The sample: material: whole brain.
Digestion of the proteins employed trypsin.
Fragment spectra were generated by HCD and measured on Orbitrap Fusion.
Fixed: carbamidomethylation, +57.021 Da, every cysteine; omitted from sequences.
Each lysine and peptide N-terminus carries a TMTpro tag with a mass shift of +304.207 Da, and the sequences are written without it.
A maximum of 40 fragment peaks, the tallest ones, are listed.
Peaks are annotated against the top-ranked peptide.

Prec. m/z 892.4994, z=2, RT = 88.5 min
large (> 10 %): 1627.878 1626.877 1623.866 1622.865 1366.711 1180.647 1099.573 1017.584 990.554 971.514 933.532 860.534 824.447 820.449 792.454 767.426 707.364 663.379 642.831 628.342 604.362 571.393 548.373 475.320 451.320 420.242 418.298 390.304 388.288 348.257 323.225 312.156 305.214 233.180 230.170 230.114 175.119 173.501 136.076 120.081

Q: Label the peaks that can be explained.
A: y1 +R 175.119, y5 571.393, y9 1017.584, y10 +Y 1180.647, y12 +GE 1366.711, b1 +L 418.298, b2 +G 475.320, b3 +E 604.362, b4 +Y 767.426, b5 +G 824.447, b6 +F 971.514, b7 +Q 1099.573, a1 390.304, immonium F 120.081, immonium Y 136.076, whole tag 305.214

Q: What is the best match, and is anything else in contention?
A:
1. LGEYGFQNAILVR	85%
2. LGEYGFQNALIVR	15%